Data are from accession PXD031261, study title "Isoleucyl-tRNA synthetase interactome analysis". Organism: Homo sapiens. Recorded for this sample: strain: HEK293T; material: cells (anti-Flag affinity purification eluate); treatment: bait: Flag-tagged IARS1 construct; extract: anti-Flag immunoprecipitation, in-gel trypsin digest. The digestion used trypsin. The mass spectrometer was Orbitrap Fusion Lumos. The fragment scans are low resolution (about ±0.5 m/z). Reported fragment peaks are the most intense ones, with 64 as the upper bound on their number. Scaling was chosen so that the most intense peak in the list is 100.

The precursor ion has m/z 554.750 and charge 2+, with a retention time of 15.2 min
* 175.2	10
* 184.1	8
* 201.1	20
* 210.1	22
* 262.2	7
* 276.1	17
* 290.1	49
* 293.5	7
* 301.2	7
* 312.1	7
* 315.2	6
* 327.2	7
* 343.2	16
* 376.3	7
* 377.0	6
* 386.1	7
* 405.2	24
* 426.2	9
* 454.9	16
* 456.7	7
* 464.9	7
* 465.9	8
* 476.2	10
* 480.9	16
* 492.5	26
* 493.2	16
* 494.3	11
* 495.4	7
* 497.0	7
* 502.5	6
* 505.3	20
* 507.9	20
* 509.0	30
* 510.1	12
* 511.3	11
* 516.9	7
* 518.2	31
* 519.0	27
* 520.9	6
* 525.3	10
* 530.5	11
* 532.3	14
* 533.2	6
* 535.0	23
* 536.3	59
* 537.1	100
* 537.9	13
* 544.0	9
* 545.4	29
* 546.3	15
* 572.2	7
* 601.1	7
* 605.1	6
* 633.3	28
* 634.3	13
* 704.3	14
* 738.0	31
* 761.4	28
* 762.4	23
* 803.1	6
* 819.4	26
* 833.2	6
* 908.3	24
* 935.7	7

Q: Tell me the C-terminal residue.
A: Lysine, i.e. K.

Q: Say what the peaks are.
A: {"y2 +EK": 276.1, "y4 +TQ": 505.3, "y5 +K": 633.3, "y6 +A": 704.3, "y7 +D": 819.4, "b2 +EC[Carbamidomethyl]": 290.1, "b3 +D": 405.2, "b4 +A": 476.2, "b7 +KTQ": 833.2, "a2": 262.2, "a3": 377.0, "y5 isotope": 634.3}

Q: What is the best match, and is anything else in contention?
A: EC[Carbamidomethyl]DAKTQEK (98%)

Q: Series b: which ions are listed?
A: b2, b3, b4 and b7.

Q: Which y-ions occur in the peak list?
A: y2, y4, y5, y6 and y7.

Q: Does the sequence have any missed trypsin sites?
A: 1 skipped, after K5.

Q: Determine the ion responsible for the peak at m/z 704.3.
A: Identity of m/z 704.3: y6 - the last 6 residues (AKTQEK), charge 1+.